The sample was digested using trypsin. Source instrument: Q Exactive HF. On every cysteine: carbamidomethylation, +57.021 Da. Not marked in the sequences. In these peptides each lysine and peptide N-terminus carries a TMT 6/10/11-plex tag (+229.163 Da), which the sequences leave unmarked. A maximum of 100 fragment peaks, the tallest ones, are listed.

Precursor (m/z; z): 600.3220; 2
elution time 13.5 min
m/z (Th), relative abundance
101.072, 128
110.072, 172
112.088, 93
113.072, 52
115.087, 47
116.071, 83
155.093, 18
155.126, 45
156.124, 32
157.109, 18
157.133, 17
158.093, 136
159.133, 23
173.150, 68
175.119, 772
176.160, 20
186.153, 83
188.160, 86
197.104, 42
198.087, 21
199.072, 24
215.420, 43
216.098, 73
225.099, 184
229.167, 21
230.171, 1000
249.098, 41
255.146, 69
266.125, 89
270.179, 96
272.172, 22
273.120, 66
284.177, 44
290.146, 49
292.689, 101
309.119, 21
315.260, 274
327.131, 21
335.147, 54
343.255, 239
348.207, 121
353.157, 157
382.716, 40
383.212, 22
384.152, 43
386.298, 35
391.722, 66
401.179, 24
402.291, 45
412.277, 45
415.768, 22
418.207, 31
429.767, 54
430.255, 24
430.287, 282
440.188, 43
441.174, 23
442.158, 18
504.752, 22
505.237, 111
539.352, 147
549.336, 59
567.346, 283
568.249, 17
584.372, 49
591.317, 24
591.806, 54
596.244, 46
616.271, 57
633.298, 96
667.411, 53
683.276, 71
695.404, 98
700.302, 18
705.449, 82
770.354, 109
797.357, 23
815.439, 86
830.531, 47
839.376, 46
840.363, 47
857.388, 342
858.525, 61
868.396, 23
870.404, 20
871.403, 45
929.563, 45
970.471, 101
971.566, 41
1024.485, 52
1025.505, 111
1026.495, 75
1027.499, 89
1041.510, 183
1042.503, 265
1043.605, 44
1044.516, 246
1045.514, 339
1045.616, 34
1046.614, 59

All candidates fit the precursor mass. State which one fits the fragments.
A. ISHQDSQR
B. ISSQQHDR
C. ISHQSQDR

C - ISHQSQDR. Match counts for b and y ions: 11 for A, 7 for B and 13 for C.

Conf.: confident, 99%
Annotated peaks: 101.07 imm Q, 110.07 imm H, 112.09 imm R-NH3, 157.11 y1-H2O, 158.09 y1-NH3, 175.12 y1, 197.10 SH-CO internal, 198.09 QS-H2O internal, 216.10 QS internal, 225.10 SH internal, 230.17 tag ion, 266.13 HQ internal, 273.12 y2-NH3, 290.15 y2, 315.26 a1, 335.15 SHQ-H2O internal, 343.26 b1, 348.21 b4(2+), 353.16 SHQ internal, 382.72 b5-H2O(2+), 383.21 b5-NH3(2+), 391.72 b5(2+), 401.18 y3-NH3, 402.29 a2, 412.28 b2-H2O, 418.21 y3, 430.29 b2, 440.19 SHQS internal, 504.75 b7-NH3(2+), 505.24 y4, 539.35 a3, 549.34 b3-H2O, 567.35 b3, 591.32 precursor-H2O(2+), 591.81 precursor-NH3(2+), 616.27 y5-NH3, 633.30 y5, 667.41 a4, 695.40 b4, 770.35 y6, 839.38 y7-H2O, 840.36 y7-NH3, 857.39 y7